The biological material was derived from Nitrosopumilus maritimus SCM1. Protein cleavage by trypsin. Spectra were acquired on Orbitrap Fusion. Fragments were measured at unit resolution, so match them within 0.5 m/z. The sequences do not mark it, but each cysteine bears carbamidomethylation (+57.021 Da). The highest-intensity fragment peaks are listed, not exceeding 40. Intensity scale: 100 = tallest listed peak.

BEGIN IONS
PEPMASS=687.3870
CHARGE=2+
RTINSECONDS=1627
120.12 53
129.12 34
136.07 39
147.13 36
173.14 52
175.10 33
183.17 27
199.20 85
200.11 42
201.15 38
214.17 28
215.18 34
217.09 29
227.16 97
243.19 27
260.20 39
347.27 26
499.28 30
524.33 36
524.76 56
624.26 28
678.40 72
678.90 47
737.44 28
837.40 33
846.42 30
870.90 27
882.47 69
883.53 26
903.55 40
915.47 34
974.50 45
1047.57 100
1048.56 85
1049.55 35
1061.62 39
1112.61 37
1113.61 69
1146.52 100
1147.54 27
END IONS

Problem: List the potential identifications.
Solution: QALSAEQITTALK - 0.98

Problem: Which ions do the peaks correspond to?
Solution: 129.12 is y1-H2O, 147.13 is y1, 183.17 is b2-NH3, 243.19 is y2-NH3, 260.20 is y2, 678.40 is parent-H2O(2+), 903.55 is y8, 974.50 is y9, 1061.62 is y10

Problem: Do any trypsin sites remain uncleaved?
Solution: There are none.